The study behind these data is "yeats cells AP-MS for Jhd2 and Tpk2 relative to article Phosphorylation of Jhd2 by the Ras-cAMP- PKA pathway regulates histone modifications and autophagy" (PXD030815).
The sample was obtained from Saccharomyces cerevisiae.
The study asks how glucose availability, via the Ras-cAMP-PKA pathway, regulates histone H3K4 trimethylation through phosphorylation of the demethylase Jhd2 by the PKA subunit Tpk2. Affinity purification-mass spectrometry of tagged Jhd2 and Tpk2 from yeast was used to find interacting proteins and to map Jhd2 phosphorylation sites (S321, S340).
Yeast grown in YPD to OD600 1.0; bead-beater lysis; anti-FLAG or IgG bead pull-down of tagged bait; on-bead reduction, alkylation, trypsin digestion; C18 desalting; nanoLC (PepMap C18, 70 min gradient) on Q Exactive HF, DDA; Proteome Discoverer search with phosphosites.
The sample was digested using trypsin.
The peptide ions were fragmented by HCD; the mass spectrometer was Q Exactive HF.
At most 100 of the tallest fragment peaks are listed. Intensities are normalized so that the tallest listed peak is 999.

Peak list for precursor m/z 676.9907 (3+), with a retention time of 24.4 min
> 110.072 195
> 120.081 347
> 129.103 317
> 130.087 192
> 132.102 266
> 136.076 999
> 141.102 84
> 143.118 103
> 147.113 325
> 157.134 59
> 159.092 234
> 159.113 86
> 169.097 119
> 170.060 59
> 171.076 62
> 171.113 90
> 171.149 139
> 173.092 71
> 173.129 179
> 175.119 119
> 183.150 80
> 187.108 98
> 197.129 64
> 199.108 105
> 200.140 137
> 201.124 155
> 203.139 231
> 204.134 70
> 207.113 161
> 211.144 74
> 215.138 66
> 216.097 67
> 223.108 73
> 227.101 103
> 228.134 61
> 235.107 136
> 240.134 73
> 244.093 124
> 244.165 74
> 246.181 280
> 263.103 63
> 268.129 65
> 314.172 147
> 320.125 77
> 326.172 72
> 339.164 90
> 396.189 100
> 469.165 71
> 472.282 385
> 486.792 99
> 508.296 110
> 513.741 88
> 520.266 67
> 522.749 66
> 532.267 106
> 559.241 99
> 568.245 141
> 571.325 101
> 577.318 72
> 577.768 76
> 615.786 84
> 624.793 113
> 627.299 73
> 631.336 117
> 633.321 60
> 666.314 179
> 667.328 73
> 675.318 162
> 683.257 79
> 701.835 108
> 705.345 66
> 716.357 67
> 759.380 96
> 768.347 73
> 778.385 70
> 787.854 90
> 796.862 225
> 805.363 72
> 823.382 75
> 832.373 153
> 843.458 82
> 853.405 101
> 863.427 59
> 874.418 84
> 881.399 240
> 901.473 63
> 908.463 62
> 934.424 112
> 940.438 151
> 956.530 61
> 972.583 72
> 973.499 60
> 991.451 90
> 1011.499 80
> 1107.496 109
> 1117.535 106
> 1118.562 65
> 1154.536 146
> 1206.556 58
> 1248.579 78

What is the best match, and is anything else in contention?
1. GHSHIVQDC[+57.0215]TLTADGAYAL: 0.90

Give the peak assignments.
* 110.072 = imm H
* 132.102 = y1
* 136.076 = imm Y
* 203.139 = y2
* 244.093 = internal ADG
* 532.267 = b5
* 559.241 = b10-H2O^2
* 568.245 = b10^2
* 615.786 = b11-H2O^2
* 624.793 = b11^2
* 631.336 = b6
* 666.314 = b12-H2O^2
* 675.318 = b12^2
* 701.835 = b13-H2O^2
* 759.380 = b7
* 768.347 = b14^2
* 787.854 = b15-H2O^2
* 796.862 = b15^2
* 823.382 = b16-H2O^2
* 832.373 = b16^2
* 874.418 = b8
* 940.438 = b18-H2O^2
* 1248.579 = b11

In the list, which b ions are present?
b5, b6, b7, b8, b10, b11, b12, b14, b15 and b16.

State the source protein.
Small ribosomal subunit protein RACK1 (ASC1, P38011), residues 63 to 81.

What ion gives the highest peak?
Ion imm Y is the peak at m/z 136.076: the immonium ion of tyrosine.

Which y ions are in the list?
y1 and y2.